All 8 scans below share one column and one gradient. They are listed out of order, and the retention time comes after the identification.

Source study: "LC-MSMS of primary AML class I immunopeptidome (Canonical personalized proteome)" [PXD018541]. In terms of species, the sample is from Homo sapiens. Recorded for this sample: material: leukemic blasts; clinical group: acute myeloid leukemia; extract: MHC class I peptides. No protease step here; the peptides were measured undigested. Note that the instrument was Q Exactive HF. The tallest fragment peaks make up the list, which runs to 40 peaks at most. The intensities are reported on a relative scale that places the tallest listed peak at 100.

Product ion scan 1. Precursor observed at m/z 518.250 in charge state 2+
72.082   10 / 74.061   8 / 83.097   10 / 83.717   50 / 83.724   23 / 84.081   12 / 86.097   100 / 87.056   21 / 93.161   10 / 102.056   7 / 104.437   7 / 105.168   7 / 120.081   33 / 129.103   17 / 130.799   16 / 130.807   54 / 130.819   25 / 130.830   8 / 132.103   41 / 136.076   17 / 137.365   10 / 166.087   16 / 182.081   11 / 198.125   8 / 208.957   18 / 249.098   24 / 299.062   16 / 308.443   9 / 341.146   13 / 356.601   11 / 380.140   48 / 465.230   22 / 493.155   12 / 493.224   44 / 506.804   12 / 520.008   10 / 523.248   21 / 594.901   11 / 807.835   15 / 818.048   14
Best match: (pyro)-QHMIPENAL, 98%
Fragment assignments:
* 132.10 = y1
* 249.10 = b2
* 380.14 = b3
* 493.22 = b4
* 465.23 = a4
* 341.15 = int PEN
* 86.10 = imm. L/I
* 87.06 = imm. N
* 102.06 = imm. E
Eluted at 69.7 min

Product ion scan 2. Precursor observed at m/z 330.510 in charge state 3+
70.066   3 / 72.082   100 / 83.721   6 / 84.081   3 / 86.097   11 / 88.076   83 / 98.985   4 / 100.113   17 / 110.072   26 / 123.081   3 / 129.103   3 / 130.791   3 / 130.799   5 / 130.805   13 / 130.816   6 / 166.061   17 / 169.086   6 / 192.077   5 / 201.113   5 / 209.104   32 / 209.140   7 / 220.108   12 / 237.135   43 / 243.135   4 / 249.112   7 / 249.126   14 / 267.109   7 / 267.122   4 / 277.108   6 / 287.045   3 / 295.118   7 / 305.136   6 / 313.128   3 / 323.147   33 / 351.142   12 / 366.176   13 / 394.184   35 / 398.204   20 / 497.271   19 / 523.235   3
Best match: AHNAVVHEL, 99%
Fragment assignments:
* 398.20 = y3
* 497.27 = y4
* 209.10 = b2
* 323.15 = b3
* 394.18 = b4
* 243.14 = y2-H2O
* 305.14 = b3-H2O
* 209.14 = int VH-CO
* 237.14 = int VH
* 267.11 = int HE
* 366.18 = int VHE
* 72.08 = imm. V
* 86.10 = imm. L/I
* 110.07 = imm. H
Eluted at 35.4 min

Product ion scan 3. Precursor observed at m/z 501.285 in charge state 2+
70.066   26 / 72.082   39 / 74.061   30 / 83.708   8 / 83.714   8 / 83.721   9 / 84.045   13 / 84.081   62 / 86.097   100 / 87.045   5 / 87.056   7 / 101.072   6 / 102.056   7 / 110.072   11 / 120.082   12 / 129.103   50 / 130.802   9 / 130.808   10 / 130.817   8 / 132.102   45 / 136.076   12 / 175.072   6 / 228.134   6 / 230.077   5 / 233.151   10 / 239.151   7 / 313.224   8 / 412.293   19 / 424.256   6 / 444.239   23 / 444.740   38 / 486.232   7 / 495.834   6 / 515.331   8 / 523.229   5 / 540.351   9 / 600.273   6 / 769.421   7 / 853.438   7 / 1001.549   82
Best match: KALVQNDTL, 99%
Fragment assignments:
* 132.10 = y1
* 233.15 = y2
* 313.22 = b3
* 412.29 = b4
* 540.35 = b5
* 769.42 = b7
* 853.44 = b8-NH3
* 72.08 = imm. V
* 74.06 = imm. T
* 84.05 = imm. Q-NH3
* 84.08 = imm. K-NH3
* 86.10 = imm. L/I
* 87.06 = imm. N
* 101.07 = imm. Q
Eluted at 45.4 min

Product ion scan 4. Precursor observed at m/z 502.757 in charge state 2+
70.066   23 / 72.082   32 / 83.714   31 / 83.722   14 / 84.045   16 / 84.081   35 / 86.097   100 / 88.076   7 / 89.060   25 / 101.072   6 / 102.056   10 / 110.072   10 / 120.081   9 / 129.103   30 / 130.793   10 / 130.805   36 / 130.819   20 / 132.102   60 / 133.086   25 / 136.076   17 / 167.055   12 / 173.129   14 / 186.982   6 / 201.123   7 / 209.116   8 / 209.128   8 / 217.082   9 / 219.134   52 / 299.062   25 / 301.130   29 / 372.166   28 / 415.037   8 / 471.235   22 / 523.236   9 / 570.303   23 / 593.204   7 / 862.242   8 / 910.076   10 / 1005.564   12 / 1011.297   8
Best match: YHAVVSESL, 99%
Fragment assignments:
* 132.10 = y1
* 219.13 = y2
* 301.13 = b2
* 372.17 = b3
* 471.24 = b4
* 570.30 = b5
* 201.12 = y2-H2O
* 217.08 = int SE
* 72.08 = imm. V
* 84.05 = imm. E-H2O
* 86.10 = imm. L/I
* 102.06 = imm. E
* 110.07 = imm. H
* 136.08 = imm. Y
Eluted at 52.6 min

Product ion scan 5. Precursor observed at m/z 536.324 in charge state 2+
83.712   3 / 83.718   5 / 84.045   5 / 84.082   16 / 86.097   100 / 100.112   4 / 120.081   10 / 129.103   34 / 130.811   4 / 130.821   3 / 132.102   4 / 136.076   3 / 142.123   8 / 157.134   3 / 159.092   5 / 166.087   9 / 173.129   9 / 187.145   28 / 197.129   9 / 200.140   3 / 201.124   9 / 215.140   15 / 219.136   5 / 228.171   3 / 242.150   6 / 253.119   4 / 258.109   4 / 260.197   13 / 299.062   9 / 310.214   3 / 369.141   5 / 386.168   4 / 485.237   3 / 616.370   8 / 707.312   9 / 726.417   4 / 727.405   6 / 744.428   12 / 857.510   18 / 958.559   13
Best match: ITLQEQVKL, 99%
Fragment assignments:
* 132.10 = y1
* 260.20 = y2
* 616.37 = y5
* 744.43 = y6
* 857.51 = y7
* 958.56 = y8
* 215.14 = b2
* 726.42 = y6-H2O
* 727.41 = y6-NH3
* 197.13 = b2-H2O
* 310.21 = b3-H2O
* 187.15 = a2
* 228.17 = int VK
* 242.15 = int LQ
* 258.11 = int QE
* 386.17 = int QEQ
* 485.24 = int QEQV
* 84.05 = imm. E-H2O
* 84.08 = imm. K-NH3
* 86.10 = imm. L/I
Eluted at 70.1 min

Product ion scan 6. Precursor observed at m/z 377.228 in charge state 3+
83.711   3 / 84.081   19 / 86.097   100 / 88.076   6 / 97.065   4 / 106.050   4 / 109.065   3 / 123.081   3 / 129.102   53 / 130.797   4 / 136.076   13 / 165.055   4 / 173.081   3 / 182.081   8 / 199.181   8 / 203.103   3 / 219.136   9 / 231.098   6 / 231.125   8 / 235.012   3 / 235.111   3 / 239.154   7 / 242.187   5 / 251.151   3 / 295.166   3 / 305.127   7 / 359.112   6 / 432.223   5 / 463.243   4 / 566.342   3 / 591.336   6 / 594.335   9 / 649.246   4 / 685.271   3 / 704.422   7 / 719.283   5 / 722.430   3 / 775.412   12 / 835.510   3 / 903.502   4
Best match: ILKTNKHIY, 99%
Fragment assignments:
* 182.08 = y1
* 295.17 = y2
* 432.22 = y3
* 775.41 = y6
* 903.50 = y7
* 835.51 = b7
* 199.18 = a2
* 242.19 = int LK
* 251.15 = int HI
* 84.08 = imm. K-NH3
* 86.10 = imm. L/I
* 136.08 = imm. Y
Eluted at 27.5 min

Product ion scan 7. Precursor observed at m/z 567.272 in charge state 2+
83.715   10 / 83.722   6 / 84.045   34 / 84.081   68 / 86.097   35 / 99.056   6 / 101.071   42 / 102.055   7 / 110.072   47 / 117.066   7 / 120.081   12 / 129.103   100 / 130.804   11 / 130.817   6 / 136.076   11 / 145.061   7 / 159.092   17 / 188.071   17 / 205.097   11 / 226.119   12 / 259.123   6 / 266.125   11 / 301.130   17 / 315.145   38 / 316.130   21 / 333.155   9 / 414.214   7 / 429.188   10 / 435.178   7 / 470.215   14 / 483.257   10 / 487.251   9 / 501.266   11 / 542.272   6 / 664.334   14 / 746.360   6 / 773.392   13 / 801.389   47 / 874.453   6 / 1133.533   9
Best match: GSDKLYHQW, 99%
Fragment assignments:
* 205.10 = y1
* 333.16 = y2
* 470.22 = y3
* 746.36 = y5
* 874.45 = y6
* 145.06 = b2
* 501.27 = b5
* 664.33 = b6
* 801.39 = b7
* 315.15 = y2-H2O
* 316.13 = y2-NH3
* 483.26 = b5-H2O
* 117.07 = a2
* 773.39 = a7
* 1133.53 = parent
* 414.21 = int LYH
* 429.19 = int YHQ
* 542.27 = int LYHQ
* 84.05 = imm. Q-NH3
* 84.08 = imm. K-NH3
* 86.10 = imm. L/I
* 101.07 = imm. Q
* 110.07 = imm. H
* 136.08 = imm. Y
* 159.09 = imm. W
Eluted at 49.2 min

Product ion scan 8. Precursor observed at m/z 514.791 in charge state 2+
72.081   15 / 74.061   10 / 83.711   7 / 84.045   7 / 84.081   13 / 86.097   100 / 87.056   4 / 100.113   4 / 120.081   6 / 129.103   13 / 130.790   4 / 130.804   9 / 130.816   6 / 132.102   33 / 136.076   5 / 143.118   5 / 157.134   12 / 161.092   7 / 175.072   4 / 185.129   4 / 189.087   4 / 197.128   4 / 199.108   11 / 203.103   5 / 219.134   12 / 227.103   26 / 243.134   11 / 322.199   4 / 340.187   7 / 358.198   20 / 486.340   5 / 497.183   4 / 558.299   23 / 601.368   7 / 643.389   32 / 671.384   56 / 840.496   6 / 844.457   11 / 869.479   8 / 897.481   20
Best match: TSVRNLPEL, 99%
Fragment assignments:
* 132.10 = y1
* 358.20 = y3
* 840.50 = y7
* 189.09 = b2
* 558.30 = b5
* 671.38 = b6
* 897.48 = b8
* 243.13 = y2-H2O
* 340.19 = y3-H2O
* 74.06 = a1
* 161.09 = a2
* 643.39 = a6
* 199.11 = int PE-CO
* 227.10 = int PE
* 72.08 = imm. V
* 84.05 = imm. E-H2O
* 86.10 = imm. L/I
* 87.06 = imm. N
Eluted at 66.1 min